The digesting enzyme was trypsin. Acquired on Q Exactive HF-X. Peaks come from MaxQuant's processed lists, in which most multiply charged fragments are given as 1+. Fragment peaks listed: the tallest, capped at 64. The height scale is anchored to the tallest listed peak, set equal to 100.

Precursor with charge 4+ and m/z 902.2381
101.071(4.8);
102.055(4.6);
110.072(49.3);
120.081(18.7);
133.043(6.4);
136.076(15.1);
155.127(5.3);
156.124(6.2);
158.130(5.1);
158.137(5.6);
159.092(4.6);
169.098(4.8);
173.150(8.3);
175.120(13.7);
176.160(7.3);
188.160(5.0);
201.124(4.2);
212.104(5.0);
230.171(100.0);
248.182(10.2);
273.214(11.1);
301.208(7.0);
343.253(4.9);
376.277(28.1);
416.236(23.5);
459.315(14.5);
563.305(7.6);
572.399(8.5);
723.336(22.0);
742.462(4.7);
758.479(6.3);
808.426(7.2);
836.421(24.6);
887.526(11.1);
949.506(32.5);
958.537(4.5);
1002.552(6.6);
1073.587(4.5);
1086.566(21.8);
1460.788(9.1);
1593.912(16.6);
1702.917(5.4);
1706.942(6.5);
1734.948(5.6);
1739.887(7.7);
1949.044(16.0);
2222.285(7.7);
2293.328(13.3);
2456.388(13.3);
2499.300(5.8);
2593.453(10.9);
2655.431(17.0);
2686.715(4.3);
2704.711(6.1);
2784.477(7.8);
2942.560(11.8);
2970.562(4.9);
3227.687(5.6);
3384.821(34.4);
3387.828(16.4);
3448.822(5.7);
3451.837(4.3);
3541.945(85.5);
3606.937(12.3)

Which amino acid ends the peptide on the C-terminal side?
K (lysine).

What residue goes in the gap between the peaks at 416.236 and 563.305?
Difference 147.069, in line with phenylalanine (F) (residue mass 147.068).

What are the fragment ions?
y1 376.277, b1 301.208, b2 416.236, b3 563.305, b4 723.336, b5 836.421, b6 949.506, b7 1086.566, b11 1734.948, b13 1949.044, b17 2655.431, b18 2784.477, b19 2970.562, y2-CH4SO 459.315, y3-CH4SO 572.399, y4-CH4SO 758.479, y5-CH4SO 887.526, y6-CH4SO 1002.552, y7-CH4SO 1073.587, y9-CH4SO 1593.912, y13-CH4SO 2222.285, y14-CH4SO 2293.328, y15-CH4SO 2456.388, y16-CH4SO 2593.453, a1 273.214, a5 808.426, a11 1706.942, a19 2942.560, E immonium 102.055, H immonium 110.072, F immonium 120.081, C(cam) immonium 133.043, Y immonium 136.076, W immonium 159.092, whole tag 230.171

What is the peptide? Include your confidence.
[+229.1629]-ADFC[+57.0215]IIHYAGK[+229.1629]VDYK[+229.1629]ADEWLM[+15.9949]K[+229.1629]
Confidence in the match: firm

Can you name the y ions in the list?
y1.